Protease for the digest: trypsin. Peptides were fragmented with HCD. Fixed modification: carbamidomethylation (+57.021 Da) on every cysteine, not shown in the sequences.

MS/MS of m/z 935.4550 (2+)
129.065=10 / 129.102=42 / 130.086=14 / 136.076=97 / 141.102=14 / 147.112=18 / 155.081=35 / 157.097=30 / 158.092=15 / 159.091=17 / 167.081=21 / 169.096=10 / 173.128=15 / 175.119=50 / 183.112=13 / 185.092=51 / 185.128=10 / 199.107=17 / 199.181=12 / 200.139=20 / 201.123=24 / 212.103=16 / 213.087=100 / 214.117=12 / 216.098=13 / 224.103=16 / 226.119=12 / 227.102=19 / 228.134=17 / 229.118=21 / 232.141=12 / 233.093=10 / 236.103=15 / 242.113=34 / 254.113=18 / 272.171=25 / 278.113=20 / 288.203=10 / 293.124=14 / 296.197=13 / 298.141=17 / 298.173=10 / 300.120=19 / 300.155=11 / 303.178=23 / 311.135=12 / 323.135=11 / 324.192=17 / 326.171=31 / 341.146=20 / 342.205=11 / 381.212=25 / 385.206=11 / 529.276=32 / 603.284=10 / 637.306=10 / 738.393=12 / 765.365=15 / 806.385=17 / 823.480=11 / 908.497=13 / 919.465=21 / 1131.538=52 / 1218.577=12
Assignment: LN(-nh3)IGPSSSPDIYNPEAGR
ID confidence: 45%
Peak labels:
129.065=10 (unassigned) / 129.102=42 (unassigned) / 130.086=14 (unassigned) / 136.076=97 (Y immonium) / 141.102=14 (unassigned) / 147.112=18 (unassigned) / 155.081=35 (unassigned) / 157.097=30 (unassigned) / 158.092=15 (y1-NH3) / 159.091=17 (unassigned) / 167.081=21 (unassigned) / 169.096=10 (unassigned) / 173.128=15 (unassigned) / 175.119=50 (y1) / 183.112=13 (a2) / 185.092=51 (unassigned) / 185.128=10 (unassigned) / 199.107=17 (unassigned) / 199.181=12 (unassigned) / 200.139=20 (unassigned) / 201.123=24 (unassigned) / 212.103=16 (unassigned) / 213.087=100 (unassigned) / 214.117=12 (unassigned) / 216.098=13 (unassigned) / 224.103=16 (internal GPS-H2O) / 226.119=12 (unassigned) / 227.102=19 (unassigned) / 228.134=17 (unassigned) / 229.118=21 (unassigned) / 232.141=12 (y2) / 233.093=10 (unassigned) / 236.103=15 (unassigned) / 242.113=34 (internal GPS) / 254.113=18 (unassigned) / 272.171=25 (unassigned) / 278.113=20 (unassigned) / 288.203=10 (unassigned) / 293.124=14 (unassigned) / 296.197=13 (a3) / 298.141=17 (internal PEA) / 298.173=10 (unassigned) / 300.120=19 (internal SPD) / 300.155=11 (unassigned) / 303.178=23 (y3) / 311.135=12 (unassigned) / 323.135=11 (internal NPE-H2O) / 324.192=17 (b3) / 326.171=31 (internal PDI) / 341.146=20 (internal NPE) / 342.205=11 (unassigned) / 381.212=25 (b4) / 385.206=11 (unassigned) / 529.276=32 (y5) / 603.284=10 (unassigned) / 637.306=10 (unassigned) / 738.393=12 (unassigned) / 765.365=15 (unassigned) / 806.385=17 (y7) / 823.480=11 (unassigned) / 908.497=13 (unassigned) / 919.465=21 (y8) / 1131.538=52 (y10) / 1218.577=12 (y11)